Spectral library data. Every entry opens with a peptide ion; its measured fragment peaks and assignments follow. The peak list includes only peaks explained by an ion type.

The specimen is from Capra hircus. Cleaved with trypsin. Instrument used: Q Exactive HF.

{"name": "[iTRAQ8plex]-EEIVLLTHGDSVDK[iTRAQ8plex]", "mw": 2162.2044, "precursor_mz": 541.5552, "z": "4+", "mz_array": [102.054, 110.071, 167.093, 185.165, 195.088, 213.160, 215.140, 239.115, 243.134, 296.135, 310.116, 397.147, 406.256, 411.161, 434.251, 451.313, 531.279, 535.298, 563.293, 566.340, 581.801, 648.382, 676.378, 706.384, 735.902, 752.448, 775.446, 888.533, 924.493, 1001.619, 1084.630], "intensity_array": [18, 80, 8, 13, 11, 7, 7, 16, 6, 4, 8, 4, 4, 6, 44, 40, 14, 15, 100, 29, 6, 12, 49, 9, 4, 7, 28, 12, 18, 6, 5], "annotation": ["E immonium", "H immonium", "int(HG-CO)", "int(IV-CO)", "int(HG)", "int(IV)", "int(LT)", "int(TH)", "int(EI)", "int(THG)", "int(HGD)", "int(HGDS)", "a1", "int(THGD)", "b1", "y1", "y7++", "a2", "b2", "y2", "y8++", "a3", "b3", "b10++", "y11-NH3++", "y4", "b4", "b5", "y6", "b6", "b7-H2O"]}
Est. probability: 99%

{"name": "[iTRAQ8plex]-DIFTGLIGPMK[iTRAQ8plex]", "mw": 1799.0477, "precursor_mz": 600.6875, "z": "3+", "mz_array": [104.053, 127.087, 155.082, 201.105, 229.100, 340.207, 420.236, 451.315, 505.330, 533.320, 582.355, 652.392, 679.409, 680.391, 736.430, 763.422, 781.443, 820.446, 838.456, 849.511, 923.546, 951.545], "intensity_array": [7, 29, 23, 13, 3, 21, 100, 53, 8, 63, 34, 7, 22, 29, 27, 6, 9, 15, 65, 3, 14, 21], "annotation": ["M immonium", "int(GP-CO)", "int(GP)", "int(PM-CO)", "int(PM)", "y3++", "b1", "y1", "a2", "b2", "y2", "a3", "y3", "b3", "y4", "b4-H2O", "b4", "b5-H2O", "b5", "y5", "a6", "b6"]}
Est. probability: 99%

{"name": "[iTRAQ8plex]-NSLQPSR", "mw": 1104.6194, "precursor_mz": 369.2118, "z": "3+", "mz_array": [101.071, 112.087, 175.119, 245.125, 262.152, 359.204, 470.238, 487.266, 506.282, 600.343], "intensity_array": [23, 13, 68, 21, 18, 100, 24, 11, 20, 11], "annotation": ["Q immonium", "R-NH3 immonium", "y1", "y2-NH3", "y2", "y3", "y4-NH3", "y4", "b2", "y5"]}
Est. probability: 98%

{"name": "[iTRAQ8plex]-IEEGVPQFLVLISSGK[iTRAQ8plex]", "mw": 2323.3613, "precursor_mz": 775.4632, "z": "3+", "mz_array": [185.165, 198.124, 213.160, 226.119, 233.166, 261.160, 305.209, 373.186, 418.293, 451.314, 486.270, 508.339, 547.334, 595.369, 664.388, 676.381, 682.400, 733.402, 795.480, 804.474, 814.448, 832.468, 908.569, 1007.638, 1057.582, 1204.653, 1317.746], "intensity_array": [3, 4, 3, 45, 3, 5, 9, 24, 6, 8, 6, 17, 3, 14, 2, 5, 35, 27, 13, 11, 4, 100, 7, 4, 35, 13, 3], "annotation": ["int(LV-CO)", "int(PQ-CO)", "int(LV)", "int(PQ)", "int(FL-CO)", "int(FL)", "cleaved tag", "int(PQF)", "b1", "y1", "int(PQFL)", "y2", "b2", "y3", "y4-H2O", "b3", "y4", "b4", "y5", "a5", "b5-H2O", "b5", "y6", "y7", "b7", "b8", "b9"]}
Est. probability: 99%